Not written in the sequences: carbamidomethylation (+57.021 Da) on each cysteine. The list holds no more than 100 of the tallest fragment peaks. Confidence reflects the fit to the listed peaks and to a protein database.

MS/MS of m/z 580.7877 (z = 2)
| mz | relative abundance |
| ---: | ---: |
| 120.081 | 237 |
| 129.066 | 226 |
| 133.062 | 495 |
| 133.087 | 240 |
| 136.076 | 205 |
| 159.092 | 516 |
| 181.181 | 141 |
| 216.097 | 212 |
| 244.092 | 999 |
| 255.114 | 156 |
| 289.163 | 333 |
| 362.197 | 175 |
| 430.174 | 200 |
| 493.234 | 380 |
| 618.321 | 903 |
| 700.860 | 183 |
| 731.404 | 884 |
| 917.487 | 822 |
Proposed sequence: DQWLTLDNR
Posterior probability: 0.99
Lower-ranked matches: none close
PTMs: none
Monoisotopic mass: 1159.5622 Da
Bond coverage: 4 of 8
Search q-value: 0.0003
From protein: Thioredoxin reductase aclD (aclD, Q2UPB5)
Position in protein: 199-207
Organism: Aspergillus oryzae
Observed mass: 1159.561 Da
Residues the ladder does not order: D1-Q2, T5-D7, N8-R9
Assigned peaks: 159.092 = imm(W); 216.097 = a2; 244.092 = b2; 289.163 = y2; 430.174 = b3; 618.321 = y5; 731.404 = y6; 917.487 = y7

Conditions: Species in the dataset: Lathyrus oleraceus and Aspergillus oryzae RIB40. The study asks how spore inoculum size affects solid-state fermentation of whole yellow pea by Aspergillus oryzae, grown for 7 days. Aqueous extracts of colonized peas from different inoculum sizes were compared by secretome proteomics, alongside enzyme assays, colonization, biomass loss and sporulation. Recorded for this sample: material: aqueous extract of colonized pea; time: 7 days; medium: whole yellow pea (solid-state fermentation). The peptides result from digestion with trypsin. Note that the instrument was Orbitrap Exploris 480.